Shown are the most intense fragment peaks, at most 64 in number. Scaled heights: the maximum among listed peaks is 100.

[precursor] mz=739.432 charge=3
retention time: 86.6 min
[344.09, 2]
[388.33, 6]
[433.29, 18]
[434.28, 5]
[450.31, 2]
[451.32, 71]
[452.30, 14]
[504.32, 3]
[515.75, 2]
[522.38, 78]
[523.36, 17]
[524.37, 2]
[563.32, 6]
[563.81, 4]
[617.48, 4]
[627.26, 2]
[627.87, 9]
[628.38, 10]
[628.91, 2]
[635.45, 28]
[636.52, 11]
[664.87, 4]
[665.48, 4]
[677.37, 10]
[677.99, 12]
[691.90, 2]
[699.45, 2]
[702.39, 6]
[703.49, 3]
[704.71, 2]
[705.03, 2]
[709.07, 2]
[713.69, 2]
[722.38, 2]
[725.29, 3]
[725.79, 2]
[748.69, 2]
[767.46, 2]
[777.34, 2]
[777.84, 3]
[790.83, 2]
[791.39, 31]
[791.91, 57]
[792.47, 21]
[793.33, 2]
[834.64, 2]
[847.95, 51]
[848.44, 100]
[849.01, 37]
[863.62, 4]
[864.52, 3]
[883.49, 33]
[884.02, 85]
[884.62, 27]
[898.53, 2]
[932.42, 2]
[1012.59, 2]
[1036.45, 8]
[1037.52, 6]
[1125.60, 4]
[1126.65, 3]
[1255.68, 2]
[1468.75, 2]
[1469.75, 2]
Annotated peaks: {"y1 +K[TMTpro]": 451.32, "y2 +A": 522.38, "y3 +I": 635.45, "y4 +I": 748.69, "y5 +D": 863.62, "b1 +[TMTpro]-Q": 433.29, "b4 +PGD": 702.39, "b6 +PV": 898.53, "b7 +N": 1012.59, "b8 +L": 1125.60, "b8^2": 563.32, "b9^2 +E": 627.87, "b10^2 +V": 677.37, "b11 +D": 1468.75, "b12^2 +I": 791.91, "b13^2 +I": 848.44, "b14^2 +A": 883.49, "y2-H2O": 504.32, "y3-H2O": 617.48, "y1 13C": 452.30, "y2 13C": 523.36, "y3 13C": 636.52, "b4 13C": 703.49, "y5 13C": 864.52, "b8 13C": 1126.65, "b11 13C": 1469.75}
Peptide candidates:
1. [TMTpro]-QPGDPVNLEVDIIAK[TMTpro] (99%)
Modified residues: a TMTpro tag on the N-terminus and a TMTpro tag on K15
Theoretical neutral mass: 2215.2709 Da
Explained intensity: 58%
Cleavages seen: 11 of 14
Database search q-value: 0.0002
Neutral mass: 2215.274 Da
Order taken from the database: P2-D4, P5-V6

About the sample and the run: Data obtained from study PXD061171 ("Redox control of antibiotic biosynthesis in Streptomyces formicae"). Sample: Streptomyces formicae. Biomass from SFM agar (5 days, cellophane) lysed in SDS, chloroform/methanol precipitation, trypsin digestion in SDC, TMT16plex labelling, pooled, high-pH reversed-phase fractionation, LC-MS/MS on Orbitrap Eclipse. Sample details: material: whole-cell biomass; medium: SFM agar; time: 5 days growth. Proteins were cut into peptides with trypsin. Acquired on Orbitrap Eclipse with CID. Expect fragment mass errors of up to 0.5 m/z.